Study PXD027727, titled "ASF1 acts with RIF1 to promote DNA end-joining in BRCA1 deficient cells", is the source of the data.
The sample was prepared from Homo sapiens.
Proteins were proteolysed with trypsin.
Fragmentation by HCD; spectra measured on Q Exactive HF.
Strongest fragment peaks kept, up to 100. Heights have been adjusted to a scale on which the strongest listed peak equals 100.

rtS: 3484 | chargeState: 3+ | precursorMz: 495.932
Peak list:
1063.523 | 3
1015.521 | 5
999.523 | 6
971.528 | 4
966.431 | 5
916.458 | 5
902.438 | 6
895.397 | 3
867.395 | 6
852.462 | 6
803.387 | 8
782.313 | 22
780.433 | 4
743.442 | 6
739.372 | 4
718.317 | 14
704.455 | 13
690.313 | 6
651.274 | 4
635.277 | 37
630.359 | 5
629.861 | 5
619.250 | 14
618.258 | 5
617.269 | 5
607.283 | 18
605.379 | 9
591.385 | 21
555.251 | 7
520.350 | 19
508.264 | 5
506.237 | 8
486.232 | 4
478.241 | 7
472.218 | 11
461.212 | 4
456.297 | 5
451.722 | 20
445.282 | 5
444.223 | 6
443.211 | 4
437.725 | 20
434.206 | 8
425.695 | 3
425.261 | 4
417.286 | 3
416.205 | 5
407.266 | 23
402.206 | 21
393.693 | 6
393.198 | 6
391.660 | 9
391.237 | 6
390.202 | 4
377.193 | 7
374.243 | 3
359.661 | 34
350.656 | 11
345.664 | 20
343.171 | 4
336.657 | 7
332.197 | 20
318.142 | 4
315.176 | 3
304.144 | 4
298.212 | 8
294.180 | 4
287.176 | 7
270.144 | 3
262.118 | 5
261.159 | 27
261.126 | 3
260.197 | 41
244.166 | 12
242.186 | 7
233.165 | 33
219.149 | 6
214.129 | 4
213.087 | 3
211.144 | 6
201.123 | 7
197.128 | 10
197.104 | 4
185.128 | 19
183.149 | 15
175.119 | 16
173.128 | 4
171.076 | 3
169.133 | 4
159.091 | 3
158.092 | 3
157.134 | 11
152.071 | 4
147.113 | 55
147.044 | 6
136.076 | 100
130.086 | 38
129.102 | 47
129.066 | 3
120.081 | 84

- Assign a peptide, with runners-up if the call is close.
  {"YGREEM(ox)LALFLK": 0.99}

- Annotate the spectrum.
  [(120.081, "imm(F)"), (129.102, "y1-H2O"), (130.086, "y1-NH3"), (136.076, "imm(Y)"), (147.113, "y1"), (157.134, "internal LA-CO"), (185.128, "internal LA"), (214.129, "internal GR"), (233.165, "internal LF-CO"), (242.186, "y2-H2O"), (260.197, "y2"), (261.126, "internal M(ox)L"), (261.159, "internal LF"), (298.212, "internal LAL"), (318.142, "b5++"), (332.197, "internal ALF"), (343.171, "internal GRE"), (374.243, "internal LFL"), (377.193, "b3"), (391.660, "b6++"), (407.266, "y3"), (445.282, "internal LALF"), (472.218, "internal GREE"), (478.241, "a4"), (506.237, "b4"), (520.350, "y4"), (591.385, "y5"), (607.283, "a5"), (617.269, "b5-H2O"), (635.277, "b5"), (718.317, "b6-CH4SO"), (782.313, "b6"), (895.397, "b7"), (902.438, "b8-CH4SO"), (966.431, "b8"), (1015.521, "b9-CH4SO")]

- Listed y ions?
  y1, y2, y3, y4 and y5.